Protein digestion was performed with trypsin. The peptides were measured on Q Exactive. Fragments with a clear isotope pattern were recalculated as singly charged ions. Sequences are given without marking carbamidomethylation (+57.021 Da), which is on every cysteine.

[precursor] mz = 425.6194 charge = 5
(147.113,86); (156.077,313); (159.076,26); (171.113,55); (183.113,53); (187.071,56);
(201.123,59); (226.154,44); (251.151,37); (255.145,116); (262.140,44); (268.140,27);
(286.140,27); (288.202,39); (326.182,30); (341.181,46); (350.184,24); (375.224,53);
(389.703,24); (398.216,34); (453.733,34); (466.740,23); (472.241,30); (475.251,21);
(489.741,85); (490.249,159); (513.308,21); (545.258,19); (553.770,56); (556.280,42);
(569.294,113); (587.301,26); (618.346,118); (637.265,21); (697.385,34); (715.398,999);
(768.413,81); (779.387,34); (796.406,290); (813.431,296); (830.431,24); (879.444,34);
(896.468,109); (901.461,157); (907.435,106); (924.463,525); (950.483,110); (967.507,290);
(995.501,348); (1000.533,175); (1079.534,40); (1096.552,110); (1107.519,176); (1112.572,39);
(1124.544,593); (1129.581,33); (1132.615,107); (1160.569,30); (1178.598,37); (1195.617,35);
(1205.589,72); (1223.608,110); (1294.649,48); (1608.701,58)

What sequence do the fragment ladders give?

A precursor at m/z 425.6194 with charge 5+ means a neutral mass of 2123.061 Da.

y fragments, read from the C-terminus, starting with one water and one proton (19.018):
y1 147.113: +128.095 = K
y2 262.140: +115.027 = D
y3 375.224: +113.084 = L/I
y4 490.249: +115.025 = D
y5 618.346: +128.097 = K
y6 715.398: +97.052 = P
y7 830.431: +115.033 = D
y8 901.461: +71.030 = A
y9 1000.533: +99.072 = V
y10 1129.581: +129.048 = E
From the last y ion to the whole peptide (MH+): 994.49 = a gap (residues unknown)

In the b series, reading runs from the N-terminus and begins at a proton (1.007):
b 796.406: +795.399 = a gap (residues unknown)
b 924.463: +128.057 = Q
b 995.501: +71.038 = A
b 1124.544: +129.043 = E
b 1223.608: +99.064 = V
b 1294.649: +71.041 = A

Partial sequence: (795.399 Da)QAEVADPKDLDK. I and L are not distinguished.

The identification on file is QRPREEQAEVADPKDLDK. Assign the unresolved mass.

QRPREE accounts for the 795.399 gap (calc. 795.399).
The peptide's calculated mass is 2123.061 Da.

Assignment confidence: firm
Assigned peaks:
147.113  y1
262.140  y2
375.224  y3
490.249  y4
618.346  y5
715.398  y6
830.431  y7
901.461  y8
1000.533  y9
1129.581  y10
796.406  b6
924.463  b7
995.501  b8
1124.544  b9
1223.608  b10
1294.649  b11
472.241  y4-H2O
697.385  y6-H2O
556.280  y10-H2O^2
268.140  b2-NH3
779.387  b6-NH3
389.703  b6-H2O^2
907.435  b7-NH3
453.733  b7-H2O^2
489.741  b8-NH3^2
1107.519  b9-NH3
553.770  b9-H2O^2
1205.589  b10-H2O
768.413  a6
896.468  a7
967.507  a8
1096.552  a9
1195.617  a10
159.076  internal AD-CO
171.113  internal VA
187.071  internal AD
226.154  internal PK
286.140  internal VAD
341.181  internal DPK
569.294  internal PKDLD